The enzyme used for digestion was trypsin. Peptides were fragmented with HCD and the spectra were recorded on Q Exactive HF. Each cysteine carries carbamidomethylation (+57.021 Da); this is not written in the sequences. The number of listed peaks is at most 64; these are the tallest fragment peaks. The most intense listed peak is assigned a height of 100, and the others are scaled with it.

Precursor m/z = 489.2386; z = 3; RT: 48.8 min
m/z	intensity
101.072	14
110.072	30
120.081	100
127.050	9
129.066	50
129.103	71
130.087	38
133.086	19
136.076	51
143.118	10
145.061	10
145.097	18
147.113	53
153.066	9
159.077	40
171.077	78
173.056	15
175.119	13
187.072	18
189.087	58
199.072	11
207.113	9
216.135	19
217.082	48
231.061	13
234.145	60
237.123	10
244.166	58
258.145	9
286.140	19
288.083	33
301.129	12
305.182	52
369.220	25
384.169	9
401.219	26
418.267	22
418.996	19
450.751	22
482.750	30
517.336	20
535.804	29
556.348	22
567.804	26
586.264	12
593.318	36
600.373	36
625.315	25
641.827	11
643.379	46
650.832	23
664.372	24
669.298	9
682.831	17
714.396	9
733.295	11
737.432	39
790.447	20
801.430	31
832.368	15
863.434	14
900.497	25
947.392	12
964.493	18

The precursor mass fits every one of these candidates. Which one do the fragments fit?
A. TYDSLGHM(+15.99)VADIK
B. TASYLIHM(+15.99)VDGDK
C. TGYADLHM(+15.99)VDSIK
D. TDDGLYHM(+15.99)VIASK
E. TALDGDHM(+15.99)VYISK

D fits best. Matched b and y fragment ions: 2 for A, 2 for B, 3 for C, 14 for D and 4 for E.

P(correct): 99%
Peak labels:
y1 147.113
y2 234.145
y3 305.182
y4 418.267
y5 517.336
y6 664.372
y7 801.430
y7^2 401.219
y8 964.493
y8^2 482.750
y10^2 567.804
y11^2 625.315
y12^2 682.831
b2 217.082
y1-H2O 129.103
y1-NH3 130.087
y2-H2O 216.135
y6-CH4SO 600.373
y7-CH4SO 737.432
y7-CH4SO^2 369.220
y8-CH4SO 900.497
y8-CH4SO^2 450.751
y10-CH4SO^2 535.804
y11-CH4SO^2 593.318
y12-CH4SO^2 650.832
b2-H2O 199.072
a2 189.087
int(DGL) 286.140
int(DDG) 288.083
int(HM(+15.99)V) 384.169
immonium H 110.072
immonium Y 136.076